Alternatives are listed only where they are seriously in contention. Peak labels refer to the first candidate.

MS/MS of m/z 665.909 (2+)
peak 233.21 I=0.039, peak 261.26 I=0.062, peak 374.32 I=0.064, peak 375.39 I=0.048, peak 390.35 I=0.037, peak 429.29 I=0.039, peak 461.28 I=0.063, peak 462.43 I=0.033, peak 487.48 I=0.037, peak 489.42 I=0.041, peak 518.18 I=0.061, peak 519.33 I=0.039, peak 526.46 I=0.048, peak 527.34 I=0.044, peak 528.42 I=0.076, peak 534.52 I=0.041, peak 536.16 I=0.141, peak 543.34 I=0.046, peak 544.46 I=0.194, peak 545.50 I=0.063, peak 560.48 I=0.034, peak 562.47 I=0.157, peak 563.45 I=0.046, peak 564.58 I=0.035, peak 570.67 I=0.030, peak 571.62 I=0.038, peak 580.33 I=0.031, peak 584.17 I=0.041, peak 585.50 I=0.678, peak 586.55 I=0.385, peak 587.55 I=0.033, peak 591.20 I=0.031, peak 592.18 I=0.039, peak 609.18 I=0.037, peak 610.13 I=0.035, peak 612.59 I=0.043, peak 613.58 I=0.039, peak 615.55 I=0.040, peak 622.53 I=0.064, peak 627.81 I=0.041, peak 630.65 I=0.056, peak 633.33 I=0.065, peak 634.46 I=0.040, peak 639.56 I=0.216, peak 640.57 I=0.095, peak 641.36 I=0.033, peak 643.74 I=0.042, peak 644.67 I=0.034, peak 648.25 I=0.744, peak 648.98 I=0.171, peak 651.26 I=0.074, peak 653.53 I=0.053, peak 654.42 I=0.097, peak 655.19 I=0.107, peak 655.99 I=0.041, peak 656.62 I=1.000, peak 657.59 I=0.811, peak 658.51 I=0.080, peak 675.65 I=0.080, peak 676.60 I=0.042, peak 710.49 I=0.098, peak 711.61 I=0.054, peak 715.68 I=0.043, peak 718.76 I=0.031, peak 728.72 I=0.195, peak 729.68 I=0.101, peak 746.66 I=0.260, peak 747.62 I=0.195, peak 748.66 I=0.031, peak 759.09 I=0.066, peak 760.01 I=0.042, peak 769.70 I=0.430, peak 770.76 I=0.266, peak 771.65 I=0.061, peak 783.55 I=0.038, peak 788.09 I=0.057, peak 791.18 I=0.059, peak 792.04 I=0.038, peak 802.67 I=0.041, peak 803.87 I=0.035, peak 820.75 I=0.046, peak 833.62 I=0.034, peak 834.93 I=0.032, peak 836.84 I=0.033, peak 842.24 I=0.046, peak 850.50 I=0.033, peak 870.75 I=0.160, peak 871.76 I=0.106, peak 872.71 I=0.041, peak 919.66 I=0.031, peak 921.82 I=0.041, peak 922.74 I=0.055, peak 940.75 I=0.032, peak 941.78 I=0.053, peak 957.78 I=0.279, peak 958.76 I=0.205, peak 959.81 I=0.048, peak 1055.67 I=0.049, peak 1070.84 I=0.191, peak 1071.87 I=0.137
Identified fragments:
585.50 y5
656.62 y6
769.70 y7
870.75 y8
957.78 y9
1070.84 y10
536.16 y10 2+
261.26 b2
562.47 b5
675.65 b6
746.66 b7
639.56 y6-NH3
940.75 y9-NH3
544.46 b5-H2O
534.52 a5
545.50 b5-H2O M+1
563.45 b5 M+1
640.57 y6-NH3 M+1
676.60 b6 M+1
770.76 y7 M+1
871.76 y8 M+1
958.76 y9 M+1
1071.87 y10 M+1
Best candidate: LFLSTLAPVLTR
Confidence: 99%
PTMs: none | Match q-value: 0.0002 | Measured neutral mass: 1329.803 Da

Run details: Taxon: Selaginella moellendorffii. Sample details: run type: fraction series; material: green tissue; extract: native protein extract, size exclusion chromatography; fraction: SEC fraction 04. The proteins underwent trypsin digestion. Analysis was carried out on Orbitrap Fusion Lumos. Fragment m/z values are accurate only to about 0.5.